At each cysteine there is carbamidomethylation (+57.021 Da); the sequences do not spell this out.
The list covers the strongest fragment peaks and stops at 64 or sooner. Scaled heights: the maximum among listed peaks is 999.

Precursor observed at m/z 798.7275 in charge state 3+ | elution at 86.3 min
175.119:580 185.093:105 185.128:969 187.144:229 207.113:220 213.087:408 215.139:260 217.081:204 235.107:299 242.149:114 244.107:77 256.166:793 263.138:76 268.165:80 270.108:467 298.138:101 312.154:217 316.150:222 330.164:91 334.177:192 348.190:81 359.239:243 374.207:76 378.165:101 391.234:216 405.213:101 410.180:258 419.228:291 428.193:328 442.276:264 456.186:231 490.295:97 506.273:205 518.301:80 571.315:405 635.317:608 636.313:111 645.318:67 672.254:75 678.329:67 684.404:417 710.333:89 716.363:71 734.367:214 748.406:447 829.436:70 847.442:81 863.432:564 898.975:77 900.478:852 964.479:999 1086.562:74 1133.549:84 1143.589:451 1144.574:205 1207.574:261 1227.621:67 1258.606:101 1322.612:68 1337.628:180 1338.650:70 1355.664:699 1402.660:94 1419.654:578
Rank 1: ALAYVDTLQPDGWTDIEM[Oxidation]ALR
Certainty: 99%
Runners-up: none
PTMs: oxidation on M18
Chemical formula: C106H164N26O35S
Calculated monoisotopic mass: 2393.1573 Da
Explained intensity: 85%
Measured neutral mass: 2393.161 Da
Explained peaks: 175.12 (y1); 185.09 (PD-28 internal); 185.13 (b2); 187.14 (TL-28 internal); 207.11 (AY-28 internal); 213.09 (PD internal); 215.14 (TL internal); 217.08 (DT internal); 235.11 (AY internal); 242.15 (LQ internal); 244.11 (GW internal); 256.17 (b3); 263.14 (YV internal); 270.11 (PDG internal); 298.14 (VDT-18 internal); 312.15 (DTL-18 internal); 316.15 (VDT internal); 330.16 (DTL internal); 334.18 (AYV internal); 348.19 (LAY internal); 359.24 (y3); 378.17 (YVD internal); 391.23 (a4); 419.23 (b4); 442.28 (y4-64); 456.19 (PDGW internal); 506.27 (y4); 518.30 (b5); 571.32 (y5-64); 635.32 (y5); 678.33 (y12-64^2); 684.40 (y6-64); 710.33 (y12^2); 716.36 (b7-18); 734.37 (b7); 748.41 (y6); 829.44 (b8-18); 863.43 (y7); 900.48 (y8-64); 964.48 (y8); 1086.56 (y9-64); 1207.57 (y10); 1258.61 (y11-64); 1322.61 (y11); 1355.66 (y12-64); 1419.65 (y12)

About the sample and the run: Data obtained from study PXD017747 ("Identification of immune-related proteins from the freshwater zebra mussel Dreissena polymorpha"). Taxonomy: Dreissena polymorpha. The peptides come from proteins digested with trypsin. For these measurements the instrument was Q Exactive HF.